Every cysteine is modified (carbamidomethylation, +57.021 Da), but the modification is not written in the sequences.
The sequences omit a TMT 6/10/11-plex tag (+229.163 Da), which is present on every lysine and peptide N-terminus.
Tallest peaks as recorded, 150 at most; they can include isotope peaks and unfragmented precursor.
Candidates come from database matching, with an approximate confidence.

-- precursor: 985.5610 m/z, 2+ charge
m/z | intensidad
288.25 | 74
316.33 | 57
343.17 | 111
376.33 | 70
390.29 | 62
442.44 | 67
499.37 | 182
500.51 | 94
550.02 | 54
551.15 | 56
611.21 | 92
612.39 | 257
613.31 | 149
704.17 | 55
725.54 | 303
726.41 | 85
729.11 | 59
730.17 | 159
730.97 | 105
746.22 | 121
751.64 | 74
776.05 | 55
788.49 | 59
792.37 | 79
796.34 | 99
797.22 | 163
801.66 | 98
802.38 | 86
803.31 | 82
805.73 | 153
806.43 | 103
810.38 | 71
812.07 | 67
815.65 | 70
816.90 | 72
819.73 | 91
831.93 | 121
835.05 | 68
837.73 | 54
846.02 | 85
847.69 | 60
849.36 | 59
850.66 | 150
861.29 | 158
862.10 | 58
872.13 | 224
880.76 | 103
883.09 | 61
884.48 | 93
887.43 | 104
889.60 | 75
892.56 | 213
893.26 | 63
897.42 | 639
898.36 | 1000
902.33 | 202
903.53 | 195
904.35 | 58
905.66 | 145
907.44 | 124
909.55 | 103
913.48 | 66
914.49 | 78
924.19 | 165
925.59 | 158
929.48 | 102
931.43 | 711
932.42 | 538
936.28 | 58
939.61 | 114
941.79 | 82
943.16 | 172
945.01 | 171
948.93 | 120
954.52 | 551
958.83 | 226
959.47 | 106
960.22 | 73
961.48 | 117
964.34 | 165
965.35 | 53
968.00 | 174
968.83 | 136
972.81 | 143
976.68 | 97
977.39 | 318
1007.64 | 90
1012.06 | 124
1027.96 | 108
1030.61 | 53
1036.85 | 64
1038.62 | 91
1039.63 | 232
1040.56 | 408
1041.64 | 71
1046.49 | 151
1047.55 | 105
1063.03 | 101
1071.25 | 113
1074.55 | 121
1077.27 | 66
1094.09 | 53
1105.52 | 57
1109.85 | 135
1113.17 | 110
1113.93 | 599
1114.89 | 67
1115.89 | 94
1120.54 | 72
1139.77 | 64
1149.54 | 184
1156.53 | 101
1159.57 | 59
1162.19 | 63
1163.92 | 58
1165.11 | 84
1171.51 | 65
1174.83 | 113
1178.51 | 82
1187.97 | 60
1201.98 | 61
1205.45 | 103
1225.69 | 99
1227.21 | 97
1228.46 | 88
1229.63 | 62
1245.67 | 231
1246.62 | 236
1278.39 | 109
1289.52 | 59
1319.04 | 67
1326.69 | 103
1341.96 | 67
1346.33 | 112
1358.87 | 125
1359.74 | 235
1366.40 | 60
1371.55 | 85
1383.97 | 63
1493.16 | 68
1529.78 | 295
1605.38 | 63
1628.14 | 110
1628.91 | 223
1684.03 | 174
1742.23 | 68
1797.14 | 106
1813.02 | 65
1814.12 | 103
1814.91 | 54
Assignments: 288.25 [y(2)], 343.17 [b(1)], 442.44 [b(2)], 499.37 [b(3)], 612.39 [b(4)], 725.54 [b(5)], 726.41 [b(5) M+1], 913.48 [y(8)-18], 914.49 [y(8)-17], 931.43 [y(8)], 932.42 [y(8) M+1], 976.68 [precursor-18^2], 977.39 [precursor-17^2], 1039.63 [b(8)], 1046.49 [y(9)], 1047.55 [y(9) M+1], 1156.53 [y(10)-18], 1225.69 [b(10)], 1245.67 [y(11)], 1326.69 [b(11)]
Suggested sequence: LVGLLAQDGETLNELR - 0.99
Mods: only the fixed ones
Molecular formula: C83[13C]4H149N22[15N]O28
Error: +1.4 ppm
Share of listed intensity explained: 20%
Cleavages seen: 10 of 15
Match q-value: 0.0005
Protein match: Cilia- and flagella-associated protein 157 (PAPYR_6818, A0ABQ8UEL0)
Organism: Paratrimastix pyriformis

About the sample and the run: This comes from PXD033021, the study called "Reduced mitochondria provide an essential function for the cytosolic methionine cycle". Species: Paratrimastix pyriformis. Differential centrifugation fractions (9 pellets plus cytosol); SP3 trypsin digestion; TMT10plex labelling; pooled and high-pH reversed-phase fractionated into 8 fractions; nanoLC on 50 cm EASY-Spray column, Orbitrap Fusion SPS-MS3. Conditions of this sample: material: cells; tmt channels: differential centrifugation subcellular fractions (LOPIT). Enzyme: trypsin. Note that the data were acquired on Orbitrap Fusion with CID fragmentation. Fragments were measured at unit resolution, so match them within 0.5 m/z.